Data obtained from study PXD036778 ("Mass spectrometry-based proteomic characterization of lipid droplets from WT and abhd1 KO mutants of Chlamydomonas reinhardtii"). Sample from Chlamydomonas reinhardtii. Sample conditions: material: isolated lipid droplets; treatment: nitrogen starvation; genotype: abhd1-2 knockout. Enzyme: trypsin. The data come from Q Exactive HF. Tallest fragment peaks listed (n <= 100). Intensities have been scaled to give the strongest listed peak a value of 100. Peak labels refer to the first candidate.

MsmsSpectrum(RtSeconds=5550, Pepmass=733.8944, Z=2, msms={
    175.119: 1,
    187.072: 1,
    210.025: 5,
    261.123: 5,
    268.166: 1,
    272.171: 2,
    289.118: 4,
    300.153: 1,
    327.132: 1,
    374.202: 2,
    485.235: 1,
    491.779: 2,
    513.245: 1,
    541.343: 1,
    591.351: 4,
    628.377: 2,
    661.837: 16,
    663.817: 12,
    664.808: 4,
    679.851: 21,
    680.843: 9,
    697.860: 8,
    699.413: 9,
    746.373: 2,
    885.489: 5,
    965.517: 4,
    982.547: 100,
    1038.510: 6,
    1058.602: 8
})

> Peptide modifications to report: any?
No, none to report.

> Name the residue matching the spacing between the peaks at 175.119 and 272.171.
The match is proline (P): gap 97.052, residue mass 97.053.

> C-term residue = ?
R, arginine.

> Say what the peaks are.
* 175.119 = y1
* 272.171 = y2
* 541.343 = y5
* 628.377 = y6
* 699.413 = y7
* 885.489 = y8
* 982.547 = y9
* 491.779 = y9^2+
* 300.153 = b3
* 485.235 = b5
* 965.517 = y9-NH3
* 187.072 = int GE
* 513.245 = int PWASA

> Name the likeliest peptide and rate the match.
LGEGQPWASAVVPR - near certain

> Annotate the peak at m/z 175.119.
Ion: y1. m/z: 175.119. Corresponds to the last residue (R), charge 1+.

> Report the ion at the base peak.
m/z 982.547 is assigned as y9, that is, the last 9 residues (PWASAVVPR), charge 1+.

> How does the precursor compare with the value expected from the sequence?
Theoretical m/z 733.8912; mass error +4.4 ppm.

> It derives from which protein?
Uncharacterized protein (CHLRE_11g469800v5, A0A2K3D890), residues 326 to 339.